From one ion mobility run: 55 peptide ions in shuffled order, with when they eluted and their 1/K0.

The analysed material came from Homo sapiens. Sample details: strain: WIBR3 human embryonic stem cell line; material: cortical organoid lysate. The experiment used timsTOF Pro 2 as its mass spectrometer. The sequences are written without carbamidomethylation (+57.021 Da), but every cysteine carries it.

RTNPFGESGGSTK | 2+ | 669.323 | 8.6 min | 0.926
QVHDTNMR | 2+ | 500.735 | 0.1 min | 0.807
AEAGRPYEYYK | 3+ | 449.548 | 15.4 min | 0.745
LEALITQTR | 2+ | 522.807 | 31.6 min | 0.836
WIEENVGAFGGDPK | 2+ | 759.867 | 50.2 min | 0.983
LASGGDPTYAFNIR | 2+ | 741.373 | 48.8 min | 0.953
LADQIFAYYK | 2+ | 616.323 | 54.9 min | 0.915
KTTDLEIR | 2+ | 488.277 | 12.0 min | 0.824
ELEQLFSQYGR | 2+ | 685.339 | 55.1 min | 0.916
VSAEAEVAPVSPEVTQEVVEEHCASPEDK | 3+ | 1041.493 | 52.1 min | 1.002
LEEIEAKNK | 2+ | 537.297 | 25.6 min | 0.860
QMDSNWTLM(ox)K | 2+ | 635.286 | 33.6 min | 0.902
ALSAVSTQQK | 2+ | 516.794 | 9.7 min | 0.824
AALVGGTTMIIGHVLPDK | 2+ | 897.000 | 61.4 min | 1.164
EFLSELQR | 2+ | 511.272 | 41.7 min | 0.834
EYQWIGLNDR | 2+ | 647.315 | 49.9 min | 0.916
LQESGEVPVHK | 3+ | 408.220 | 12.8 min | 0.715
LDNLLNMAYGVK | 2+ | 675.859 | 61.4 min | 0.938
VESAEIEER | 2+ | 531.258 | 12.7 min | 0.842
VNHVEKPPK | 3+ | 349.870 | 3.4 min | 0.690
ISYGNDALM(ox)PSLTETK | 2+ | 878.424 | 45.5 min | 1.061
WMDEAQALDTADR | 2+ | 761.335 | 46.3 min | 0.962
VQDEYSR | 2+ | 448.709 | 4.3 min | 0.755
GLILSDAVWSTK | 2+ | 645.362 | 61.0 min | 0.927
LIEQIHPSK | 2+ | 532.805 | 15.3 min | 0.856
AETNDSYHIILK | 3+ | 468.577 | 31.3 min | 0.770
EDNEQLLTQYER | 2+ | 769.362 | 40.6 min | 0.964
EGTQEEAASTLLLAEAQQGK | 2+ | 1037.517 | 55.6 min | 1.142
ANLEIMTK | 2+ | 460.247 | 27.2 min | 0.788
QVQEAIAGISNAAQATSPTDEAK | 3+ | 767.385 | 48.0 min | 0.991
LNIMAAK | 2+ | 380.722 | 23.3 min | 0.702
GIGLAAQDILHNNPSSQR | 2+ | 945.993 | 46.0 min | 1.138
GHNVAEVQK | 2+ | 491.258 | 3.8 min | 0.798
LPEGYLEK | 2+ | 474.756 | 27.1 min | 0.801
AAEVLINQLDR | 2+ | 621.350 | 45.2 min | 0.900
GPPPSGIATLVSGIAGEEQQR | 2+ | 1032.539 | 67.0 min | 1.140
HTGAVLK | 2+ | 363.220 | 1.5 min | 0.756
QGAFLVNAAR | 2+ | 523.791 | 31.0 min | 0.817
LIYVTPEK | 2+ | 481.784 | 29.7 min | 0.802
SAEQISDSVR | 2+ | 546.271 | 15.2 min | 0.811
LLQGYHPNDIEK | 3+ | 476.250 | 26.7 min | 0.779
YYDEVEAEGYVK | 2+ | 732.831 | 39.1 min | 0.950
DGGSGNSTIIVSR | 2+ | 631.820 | 23.2 min | 0.883
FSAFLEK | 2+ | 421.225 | 35.2 min | 0.725
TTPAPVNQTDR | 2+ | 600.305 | 10.2 min | 0.858
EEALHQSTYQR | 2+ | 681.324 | 8.7 min | 0.927
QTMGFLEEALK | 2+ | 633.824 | 59.4 min | 0.891
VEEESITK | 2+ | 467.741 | 9.5 min | 0.766
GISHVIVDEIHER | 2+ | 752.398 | 40.7 min | 1.011
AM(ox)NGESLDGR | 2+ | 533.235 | 7.3 min | 0.818
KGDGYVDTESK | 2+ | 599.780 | 4.2 min | 0.870
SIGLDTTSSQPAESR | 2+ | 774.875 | 26.9 min | 0.946
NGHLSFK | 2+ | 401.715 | 7.1 min | 0.736
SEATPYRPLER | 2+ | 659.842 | 17.4 min | 0.904
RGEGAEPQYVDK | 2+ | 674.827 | 9.1 min | 0.913